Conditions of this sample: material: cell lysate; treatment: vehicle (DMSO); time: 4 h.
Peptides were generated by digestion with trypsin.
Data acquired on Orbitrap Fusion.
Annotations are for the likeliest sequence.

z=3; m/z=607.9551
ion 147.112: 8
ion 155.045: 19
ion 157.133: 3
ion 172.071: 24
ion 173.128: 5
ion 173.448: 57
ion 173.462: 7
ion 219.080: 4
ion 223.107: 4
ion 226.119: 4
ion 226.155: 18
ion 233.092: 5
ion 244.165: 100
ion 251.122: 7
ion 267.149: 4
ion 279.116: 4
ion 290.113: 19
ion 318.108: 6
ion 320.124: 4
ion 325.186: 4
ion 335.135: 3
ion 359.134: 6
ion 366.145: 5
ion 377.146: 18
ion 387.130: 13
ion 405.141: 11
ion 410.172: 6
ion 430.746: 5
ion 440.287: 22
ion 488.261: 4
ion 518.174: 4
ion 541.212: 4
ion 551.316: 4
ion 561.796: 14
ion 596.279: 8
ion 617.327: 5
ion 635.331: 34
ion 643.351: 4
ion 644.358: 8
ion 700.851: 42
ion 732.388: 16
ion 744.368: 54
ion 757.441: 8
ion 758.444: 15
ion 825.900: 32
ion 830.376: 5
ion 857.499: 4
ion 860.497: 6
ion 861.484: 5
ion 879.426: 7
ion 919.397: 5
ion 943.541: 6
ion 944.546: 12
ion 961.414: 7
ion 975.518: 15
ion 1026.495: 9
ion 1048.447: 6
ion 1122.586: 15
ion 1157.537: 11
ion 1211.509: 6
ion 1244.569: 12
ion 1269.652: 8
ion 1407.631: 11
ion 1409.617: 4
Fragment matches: 147.112 = y1; 155.045 = b2-NH3; 172.071 = b2; 219.080 = internal SM; 226.155 = y2-H2O; 244.165 = y2; 251.122 = internal MF-CO; 279.116 = internal MF; 318.108 = b3-NH3; 335.135 = b3; 405.141 = b4-NH3; 410.172 = internal FFD; 430.746 = y7^2; 440.287 = y4; 488.261 = y8^2; 541.212 = internal MFFD; 551.316 = y5-H2O; 561.796 = y9^2; 635.331 = y10^2; 700.851 = y11^2; 732.388 = y6; 744.368 = y12^2; 825.900 = y13^2; 860.497 = y7; 975.518 = y8; 1122.586 = y9; 1269.652 = y10
Ranked matches:
1) GNYSMFFDKYEPVPK	0.99
Modified residues: none
Theoretical neutral mass: 1820.8444 Da
Bond coverage: 11 of 14
Protein match: Elongation factor G (fusA, A0ABV1DF16)
Residues: 539-553
Taxon: Enterocloster hominis